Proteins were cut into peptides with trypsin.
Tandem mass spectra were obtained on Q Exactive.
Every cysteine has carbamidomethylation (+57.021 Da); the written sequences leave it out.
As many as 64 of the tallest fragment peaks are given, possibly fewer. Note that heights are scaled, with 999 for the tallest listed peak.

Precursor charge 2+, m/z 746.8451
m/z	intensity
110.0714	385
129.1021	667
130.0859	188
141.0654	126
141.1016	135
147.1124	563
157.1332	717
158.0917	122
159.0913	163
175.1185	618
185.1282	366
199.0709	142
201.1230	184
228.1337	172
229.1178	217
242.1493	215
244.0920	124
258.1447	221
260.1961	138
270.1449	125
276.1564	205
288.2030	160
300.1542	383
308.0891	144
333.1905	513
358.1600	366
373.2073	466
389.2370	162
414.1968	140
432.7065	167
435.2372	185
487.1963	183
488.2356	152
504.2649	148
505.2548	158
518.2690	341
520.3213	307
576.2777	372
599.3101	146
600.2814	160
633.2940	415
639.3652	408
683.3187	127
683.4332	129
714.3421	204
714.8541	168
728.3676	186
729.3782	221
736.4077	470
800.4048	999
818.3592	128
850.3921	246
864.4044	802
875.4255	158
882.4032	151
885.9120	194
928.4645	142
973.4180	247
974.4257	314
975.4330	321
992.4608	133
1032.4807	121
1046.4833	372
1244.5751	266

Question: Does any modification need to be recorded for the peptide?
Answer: Yes, the peptide has oxidation on M8 and oxidation on M12.

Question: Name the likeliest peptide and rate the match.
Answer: {"AIDSNQPM[Oxidation]NALM[Oxidation]R": "99%"}

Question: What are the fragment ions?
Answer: [(175.1185, "y_1+"), (435.2372, "y_3+"), (864.4044, "y_7+"), (432.7065, "y_7++"), (992.4608, "y_8+"), (185.1282, "b_2+"), (300.1542, "b_3+"), (158.0917, "y_1-NH3+"), (800.4048, "y_7-CH4SO+"), (928.4645, "y_8-CH4SO+"), (975.4330, "y_8-NH3+"), (157.1332, "a_2+"), (487.1963, "int. NQPM[Oxidation]")]

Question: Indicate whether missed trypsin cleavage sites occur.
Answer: No.

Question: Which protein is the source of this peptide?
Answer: Spermatid perinuclear RNA-binding protein (strbp, A0A8M2B247), residues 397 to 409.